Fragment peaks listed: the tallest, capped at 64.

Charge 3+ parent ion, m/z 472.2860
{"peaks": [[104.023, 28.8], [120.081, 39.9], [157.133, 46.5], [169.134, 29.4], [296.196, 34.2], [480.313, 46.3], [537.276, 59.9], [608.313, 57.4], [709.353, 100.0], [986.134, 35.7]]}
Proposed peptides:
- IAPVVILTAFSQR (prob. 90%)
Elemental formula: C66H111N17O17 | Calculated mass: 1413.8344 Da | Error: +1.3 ppm | Explained intensity: 80% | Bond coverage: 4 of 12 | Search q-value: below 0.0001 | Species: Amycolatopsis mediterranei | Order taken from the database: I1-V5, F10-R13
Peak assignments:
ion	m/z
imm. F	120.081
a2	157.133
int. PVV	296.196
b5	480.313
y4	537.276
y5	608.313
y6	709.353

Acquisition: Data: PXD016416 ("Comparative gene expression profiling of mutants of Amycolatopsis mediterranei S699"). Material from Amycolatopsis mediterranei S699 was analysed. Conditions of this sample: material: cells. Digestion: trypsin. Data acquired on Q Exactive.